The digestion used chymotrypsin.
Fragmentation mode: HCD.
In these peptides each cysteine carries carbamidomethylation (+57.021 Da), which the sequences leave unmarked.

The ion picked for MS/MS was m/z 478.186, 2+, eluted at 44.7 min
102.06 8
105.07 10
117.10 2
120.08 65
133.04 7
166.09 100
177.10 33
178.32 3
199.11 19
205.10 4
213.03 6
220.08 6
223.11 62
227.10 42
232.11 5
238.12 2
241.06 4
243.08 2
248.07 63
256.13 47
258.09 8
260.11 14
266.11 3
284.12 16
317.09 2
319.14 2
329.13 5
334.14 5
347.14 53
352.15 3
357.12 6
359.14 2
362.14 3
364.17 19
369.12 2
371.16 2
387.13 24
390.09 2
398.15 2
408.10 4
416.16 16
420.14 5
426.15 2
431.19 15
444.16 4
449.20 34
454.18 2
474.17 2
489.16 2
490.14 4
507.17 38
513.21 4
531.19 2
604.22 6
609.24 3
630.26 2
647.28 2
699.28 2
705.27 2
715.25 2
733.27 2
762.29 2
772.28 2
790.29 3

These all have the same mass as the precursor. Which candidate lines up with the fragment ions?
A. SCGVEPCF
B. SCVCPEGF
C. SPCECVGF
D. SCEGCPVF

The answer is B, SCVCPEGF. b and y ions that find a matching peak: 4 for A, 11 for B, 5 for C and 3 for D.

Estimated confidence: very strong, 99%
Ion assignments: imm(E) 102.06 | imm(F) 120.08 | imm(C(cam)) 133.04 | y1 166.09 | internal PE-CO 199.11 | y2-H2O 205.10 | a2 220.08 | y2 223.11 | internal PE 227.10 | internal CV-CO 232.11 | b2 248.07 | internal CP 258.09 | internal CV 260.11 | internal PEG-H2O 266.11 | internal PEG 284.12 | a3 319.14 | b3-H2O 329.13 | y3-H2O 334.14 | b3 347.14 | y3 352.15 | internal CPE-H2O 369.12 | internal CPE 387.13 | internal CVC 420.14 | y4-H2O 431.19 | internal CPEG 444.16 | y4 449.20 | b4-H2O 489.16 | b4 507.17 | b5 604.22 | y5 609.24 | a6 705.27 | b6-H2O 715.25 | b6 733.27 | a7 762.29 | b7-H2O 772.28 | b7 790.29